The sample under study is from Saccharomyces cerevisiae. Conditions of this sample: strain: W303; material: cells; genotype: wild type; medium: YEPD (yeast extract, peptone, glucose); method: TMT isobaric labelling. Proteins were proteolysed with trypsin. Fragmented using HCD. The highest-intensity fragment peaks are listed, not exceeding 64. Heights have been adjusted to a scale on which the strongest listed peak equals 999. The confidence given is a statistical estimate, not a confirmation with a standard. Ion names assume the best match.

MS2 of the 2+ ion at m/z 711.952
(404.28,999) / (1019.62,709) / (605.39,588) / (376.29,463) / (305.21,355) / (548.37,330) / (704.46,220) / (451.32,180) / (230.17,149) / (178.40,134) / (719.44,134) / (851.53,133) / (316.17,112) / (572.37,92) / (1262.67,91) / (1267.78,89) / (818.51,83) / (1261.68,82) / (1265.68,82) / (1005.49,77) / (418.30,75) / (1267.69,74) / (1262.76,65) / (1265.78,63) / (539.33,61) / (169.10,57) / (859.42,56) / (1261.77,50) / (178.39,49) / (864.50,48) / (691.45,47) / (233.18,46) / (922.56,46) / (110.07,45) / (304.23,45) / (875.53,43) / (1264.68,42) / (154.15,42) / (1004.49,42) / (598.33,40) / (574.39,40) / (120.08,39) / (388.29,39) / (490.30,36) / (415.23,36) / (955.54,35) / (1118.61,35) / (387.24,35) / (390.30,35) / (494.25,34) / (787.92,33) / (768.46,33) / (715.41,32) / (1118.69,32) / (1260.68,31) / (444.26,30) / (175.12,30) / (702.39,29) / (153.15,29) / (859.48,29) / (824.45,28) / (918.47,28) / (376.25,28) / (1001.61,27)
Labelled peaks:
y1+	451.32
y2+	548.37
y3+	605.39
y4+	704.46
y5+	851.53
y6+	922.56
y7+	1019.62
b1+	404.28
b3+	572.37
b4+	719.44
b5+	818.51
b6+	875.53
a1+	376.29
a4+	691.45
int PA	169.10
int PAF	316.17
int PAFV	415.23
immonium F	120.08
tag ion	305.21
Proposed peptides:
* (+304.21)-VPAFVGPK(+304.21), probability 0.99
Chemical formula: C56[13C]14H113N11[15N]4O15
Intensity explained: 67%
Bond coverage: 7 of 7
Organism: Saccharomyces cerevisiae